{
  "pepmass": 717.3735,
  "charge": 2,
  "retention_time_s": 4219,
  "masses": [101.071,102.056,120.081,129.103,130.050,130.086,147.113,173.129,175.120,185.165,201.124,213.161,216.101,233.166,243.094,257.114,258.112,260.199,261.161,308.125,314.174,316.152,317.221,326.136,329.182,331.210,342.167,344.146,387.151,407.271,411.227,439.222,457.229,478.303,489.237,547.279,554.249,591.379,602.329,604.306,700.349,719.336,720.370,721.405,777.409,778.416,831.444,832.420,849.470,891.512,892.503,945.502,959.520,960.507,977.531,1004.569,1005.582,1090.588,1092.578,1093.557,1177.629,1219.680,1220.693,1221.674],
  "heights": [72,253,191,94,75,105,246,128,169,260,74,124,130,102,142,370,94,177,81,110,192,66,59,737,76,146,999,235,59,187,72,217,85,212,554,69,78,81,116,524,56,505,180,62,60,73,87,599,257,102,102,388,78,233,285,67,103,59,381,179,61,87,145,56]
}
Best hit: [Formyl]-DVVFLLDGSEGVR
Chance of being right: 85%
Modifications: formylation on the N-terminus
Mass error: +8.8 ppm
Measured neutral mass: 1432.732 Da
Peak assignments: 102.056 immonium E | 120.081 immonium F | 175.120 y1 | 233.166 internal FL-28 | 261.161 internal FL | 314.174 a3 | 331.210 y3 | 342.167 b3 | 489.237 b4 | 547.279 y5 | 604.306 y6 | 719.336 y7 | 832.420 y8 | 945.502 y9 | 1092.578 y10

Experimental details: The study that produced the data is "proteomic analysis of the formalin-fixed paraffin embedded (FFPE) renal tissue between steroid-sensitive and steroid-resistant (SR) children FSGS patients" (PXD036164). The origin of the sample is Homo sapiens. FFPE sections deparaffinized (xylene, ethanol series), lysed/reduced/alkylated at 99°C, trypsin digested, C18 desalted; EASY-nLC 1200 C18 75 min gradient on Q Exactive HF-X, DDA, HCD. Conditions of this sample: material: kidney biopsy, formalin-fixed paraffin-embedded; clinical group: focal segmental glomerulosclerosis (children). Digestion of the proteins employed trypsin. The fragmentation method was HCD.